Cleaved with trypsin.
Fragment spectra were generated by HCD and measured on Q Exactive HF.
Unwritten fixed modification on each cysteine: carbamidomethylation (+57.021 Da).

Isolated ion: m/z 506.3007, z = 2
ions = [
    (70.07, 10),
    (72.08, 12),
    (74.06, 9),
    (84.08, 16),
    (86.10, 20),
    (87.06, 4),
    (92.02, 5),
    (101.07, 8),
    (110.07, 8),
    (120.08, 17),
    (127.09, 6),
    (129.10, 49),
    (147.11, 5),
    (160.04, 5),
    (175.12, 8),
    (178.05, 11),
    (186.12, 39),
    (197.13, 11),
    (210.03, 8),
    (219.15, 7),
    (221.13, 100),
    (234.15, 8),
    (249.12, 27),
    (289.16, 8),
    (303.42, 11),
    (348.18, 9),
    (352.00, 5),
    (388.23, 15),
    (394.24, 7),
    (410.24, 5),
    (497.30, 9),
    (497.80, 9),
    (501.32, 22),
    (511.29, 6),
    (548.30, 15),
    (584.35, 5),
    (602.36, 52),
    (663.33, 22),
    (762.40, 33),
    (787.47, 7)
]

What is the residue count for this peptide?
The peptide has 9 residues.

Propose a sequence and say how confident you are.
[-17.0265]-QIGKTLVNR (confidence 0.99)

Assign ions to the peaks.
72.08 imm V, 74.06 imm T, 84.08 imm K-NH3, 86.10 imm L/I, 87.06 imm N, 101.07 imm Q, 175.12 y1, 197.13 a2, 289.16 y2, 388.23 y3, 394.24 y7²⁺, 410.24 b4, 497.30 p-H2O²⁺, 497.80 p-H2O²⁺ 13C, 501.32 y4, 511.29 b5, 584.35 y5-H2O, 602.36 y5, 787.47 y7

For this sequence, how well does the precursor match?
Against the calculated m/z of 506.3009, the error is -0.4 ppm.